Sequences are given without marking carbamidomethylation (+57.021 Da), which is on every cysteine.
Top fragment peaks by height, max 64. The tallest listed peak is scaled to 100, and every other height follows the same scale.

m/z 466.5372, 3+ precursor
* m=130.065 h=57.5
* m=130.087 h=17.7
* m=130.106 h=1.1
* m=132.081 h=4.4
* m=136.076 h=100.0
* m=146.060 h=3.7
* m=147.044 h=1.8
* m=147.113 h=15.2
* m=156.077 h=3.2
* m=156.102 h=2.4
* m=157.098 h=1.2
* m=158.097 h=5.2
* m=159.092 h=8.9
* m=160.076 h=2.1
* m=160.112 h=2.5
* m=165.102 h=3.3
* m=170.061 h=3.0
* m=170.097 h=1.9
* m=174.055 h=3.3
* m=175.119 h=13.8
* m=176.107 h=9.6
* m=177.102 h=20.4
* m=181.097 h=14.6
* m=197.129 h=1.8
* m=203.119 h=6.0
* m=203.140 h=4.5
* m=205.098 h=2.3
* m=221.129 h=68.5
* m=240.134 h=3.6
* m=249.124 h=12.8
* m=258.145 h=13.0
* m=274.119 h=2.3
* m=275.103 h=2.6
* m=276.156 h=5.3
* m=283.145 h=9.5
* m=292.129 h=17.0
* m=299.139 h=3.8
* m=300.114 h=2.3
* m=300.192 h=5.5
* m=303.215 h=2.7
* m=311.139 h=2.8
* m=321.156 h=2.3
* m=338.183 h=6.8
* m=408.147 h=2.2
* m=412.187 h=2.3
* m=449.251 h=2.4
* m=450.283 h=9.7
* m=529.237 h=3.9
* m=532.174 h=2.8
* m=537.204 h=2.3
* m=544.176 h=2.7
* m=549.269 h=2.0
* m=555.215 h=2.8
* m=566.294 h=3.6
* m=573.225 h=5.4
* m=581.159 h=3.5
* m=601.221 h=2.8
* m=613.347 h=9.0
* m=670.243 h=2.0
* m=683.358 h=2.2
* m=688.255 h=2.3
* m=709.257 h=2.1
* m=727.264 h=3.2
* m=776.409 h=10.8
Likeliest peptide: TFYQIGDSWEK, carrying an aluminium ion in place of three protons (+23.958 Da) at an undetermined site
P(correct): 0.70
Other possibilities: something else, 0.30
Interpreted peaks:
130.087	y1-NH3
136.076	imm(Y)
147.113	y1
159.092	imm(W)
221.129	a2
249.124	b2
274.119	internal SW
283.145	internal FY-CO
292.129	internal YQ
300.114	y2
311.139	internal FY
412.187	b3
555.215	y4-H2O
573.225	y4
670.243	y5-H2O
688.255	y5
727.264	y6-H2O

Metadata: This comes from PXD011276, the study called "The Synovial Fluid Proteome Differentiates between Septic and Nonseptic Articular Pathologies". The sample was sourced from Equus caballus. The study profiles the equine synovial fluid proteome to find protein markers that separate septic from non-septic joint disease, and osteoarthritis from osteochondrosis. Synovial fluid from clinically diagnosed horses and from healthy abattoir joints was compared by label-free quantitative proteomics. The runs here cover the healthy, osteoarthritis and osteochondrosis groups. Recorded for this sample: material: synovial fluid; health: healthy; collection: post mortem, abattoir; extract: ProteoMiner low-abundance protein enrichment, on-bead tryptic digest. The peptides result from digestion with trypsin. MS instrument: Q Exactive.